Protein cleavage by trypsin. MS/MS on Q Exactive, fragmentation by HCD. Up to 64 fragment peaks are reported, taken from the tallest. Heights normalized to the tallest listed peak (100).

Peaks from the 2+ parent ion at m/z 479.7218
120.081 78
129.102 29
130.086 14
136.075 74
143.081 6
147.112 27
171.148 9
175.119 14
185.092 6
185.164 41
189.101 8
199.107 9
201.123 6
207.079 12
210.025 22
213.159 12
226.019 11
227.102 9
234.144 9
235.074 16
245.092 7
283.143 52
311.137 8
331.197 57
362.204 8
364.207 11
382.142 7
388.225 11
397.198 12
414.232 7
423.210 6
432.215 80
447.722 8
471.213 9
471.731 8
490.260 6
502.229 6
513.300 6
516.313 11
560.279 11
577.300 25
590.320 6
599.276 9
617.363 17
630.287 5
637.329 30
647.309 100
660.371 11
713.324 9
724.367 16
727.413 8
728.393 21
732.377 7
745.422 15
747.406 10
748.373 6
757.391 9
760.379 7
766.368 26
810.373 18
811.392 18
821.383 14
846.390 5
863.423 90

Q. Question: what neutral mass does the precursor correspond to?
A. 957.429 Da = 2 × (m/z − 1.00728).

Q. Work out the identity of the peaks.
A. 147.11 y1, 234.14 y2, 331.20 y3, 577.30 y5, 724.37 y6, 811.39 y7, 235.07 b2, 382.14 b3, 129.10 y1-H2O, 130.09 y1-NH3, 414.23 y4-CH4SO, 513.30 y5-CH4SO, 660.37 y6-CH4SO, 747.41 y7-CH4SO, 397.20 y7-H2O^2, 207.08 a2, 447.72 precursor-CH4SO^2, 120.08 Imm-F

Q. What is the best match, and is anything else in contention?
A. M(ox)SFVM(ox)PSK
Reliability: near certain, 99%